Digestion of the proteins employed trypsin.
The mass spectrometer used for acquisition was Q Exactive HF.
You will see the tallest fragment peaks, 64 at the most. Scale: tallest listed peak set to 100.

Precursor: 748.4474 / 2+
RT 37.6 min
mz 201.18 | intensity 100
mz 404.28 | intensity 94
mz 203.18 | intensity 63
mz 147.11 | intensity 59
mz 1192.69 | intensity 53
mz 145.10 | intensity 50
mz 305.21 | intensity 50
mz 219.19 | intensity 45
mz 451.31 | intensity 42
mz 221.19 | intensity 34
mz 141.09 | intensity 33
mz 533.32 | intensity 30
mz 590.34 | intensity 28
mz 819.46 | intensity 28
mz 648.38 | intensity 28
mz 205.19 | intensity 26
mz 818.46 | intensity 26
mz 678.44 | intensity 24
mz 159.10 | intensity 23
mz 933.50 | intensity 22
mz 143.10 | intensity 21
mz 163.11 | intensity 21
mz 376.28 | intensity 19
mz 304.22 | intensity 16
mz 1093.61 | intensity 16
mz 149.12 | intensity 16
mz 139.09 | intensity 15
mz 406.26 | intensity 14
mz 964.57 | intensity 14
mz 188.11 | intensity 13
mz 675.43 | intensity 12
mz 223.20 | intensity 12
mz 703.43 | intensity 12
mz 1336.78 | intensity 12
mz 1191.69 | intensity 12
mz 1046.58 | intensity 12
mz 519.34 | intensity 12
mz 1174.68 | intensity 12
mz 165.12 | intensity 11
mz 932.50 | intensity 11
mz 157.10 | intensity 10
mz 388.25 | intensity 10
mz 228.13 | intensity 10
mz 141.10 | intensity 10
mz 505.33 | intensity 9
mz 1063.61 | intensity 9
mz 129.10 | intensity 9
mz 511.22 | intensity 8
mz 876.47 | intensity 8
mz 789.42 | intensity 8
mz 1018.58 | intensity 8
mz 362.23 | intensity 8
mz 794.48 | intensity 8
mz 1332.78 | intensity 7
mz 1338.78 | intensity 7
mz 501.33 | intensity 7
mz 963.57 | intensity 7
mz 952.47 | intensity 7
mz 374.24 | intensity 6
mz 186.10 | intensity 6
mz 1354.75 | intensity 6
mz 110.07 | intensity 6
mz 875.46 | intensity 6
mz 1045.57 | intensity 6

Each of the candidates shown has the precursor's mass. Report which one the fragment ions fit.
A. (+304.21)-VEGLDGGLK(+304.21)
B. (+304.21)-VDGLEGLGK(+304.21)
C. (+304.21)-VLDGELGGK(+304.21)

Result: A, (+304.21)-VEGLDGGLK(+304.21). b and y ions that find a matching peak: 11 for A, 6 for B and 5 for C.

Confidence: 0.99
Interpreted peaks:
305.21 → whole tag
376.28 → a(1)
404.28 → b(1)
451.31 → y(1)
505.33 → a(2)
533.32 → b(2)
590.34 → b(3)
675.43 → a(4)
678.44 → y(4)
703.43 → b(4)
818.46 → b(5)
875.46 → b(6)
932.50 → b(7)
963.57 → y(7)
1045.57 → b(8)